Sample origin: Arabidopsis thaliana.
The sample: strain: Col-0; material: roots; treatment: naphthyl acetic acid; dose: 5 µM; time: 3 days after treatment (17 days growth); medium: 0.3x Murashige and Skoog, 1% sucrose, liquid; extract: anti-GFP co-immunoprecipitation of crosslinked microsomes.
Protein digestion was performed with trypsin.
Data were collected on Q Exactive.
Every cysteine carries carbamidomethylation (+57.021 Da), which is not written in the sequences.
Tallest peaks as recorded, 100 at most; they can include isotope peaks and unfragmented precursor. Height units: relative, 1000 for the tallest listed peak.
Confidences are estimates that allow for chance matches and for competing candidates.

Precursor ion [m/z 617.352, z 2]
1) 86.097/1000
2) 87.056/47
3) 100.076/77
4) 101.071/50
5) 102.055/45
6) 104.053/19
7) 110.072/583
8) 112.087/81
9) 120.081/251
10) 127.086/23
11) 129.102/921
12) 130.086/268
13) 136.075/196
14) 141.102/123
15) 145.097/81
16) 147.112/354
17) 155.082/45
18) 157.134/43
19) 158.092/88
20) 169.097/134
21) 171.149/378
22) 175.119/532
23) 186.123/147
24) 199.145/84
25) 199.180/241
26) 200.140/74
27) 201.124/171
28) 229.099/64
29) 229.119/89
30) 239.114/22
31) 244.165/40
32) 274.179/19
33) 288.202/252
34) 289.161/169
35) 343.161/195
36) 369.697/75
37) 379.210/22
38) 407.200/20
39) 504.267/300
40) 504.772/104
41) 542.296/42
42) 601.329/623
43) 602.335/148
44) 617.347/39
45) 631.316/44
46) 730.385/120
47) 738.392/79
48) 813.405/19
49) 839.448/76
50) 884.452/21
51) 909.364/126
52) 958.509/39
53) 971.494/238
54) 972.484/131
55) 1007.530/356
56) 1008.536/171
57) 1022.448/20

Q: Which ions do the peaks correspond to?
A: 86.10: imm(L/I), 601.33: y5, 110.07: imm(H), 175.12: y1, 1007.53: y9, 504.27: y9^2, 288.20: y2, 199.18: a2, 1008.54: y9 13C, 201.12: internal-SI, 602.34: y5 13C, 169.10: internal-PA, 141.10: internal-PA-CO, 504.77: y9^2 13C, 158.09: y1-NH3, 112.09: imm(R-NH3), 738.39: y6, 839.45: y7, 369.70: y6^2, 102.06: imm(E), 617.35: p^2, 239.11: internal-TH

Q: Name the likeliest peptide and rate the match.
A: ILPATHPESIR
Probability: 99%

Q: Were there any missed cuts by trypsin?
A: Count: 0.

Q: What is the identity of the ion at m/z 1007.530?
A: m/z 1007.530, ion y9, the last 9 residues (PATHPESIR), charge 1+.

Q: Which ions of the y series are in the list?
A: y1, y2, y5, y6, y7 and y9.

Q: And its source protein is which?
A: Mitochondrial metalloendopeptidase OMA1 (OMA1, Q9FLI5), residues 206 to 216 (shared; other genes: 3).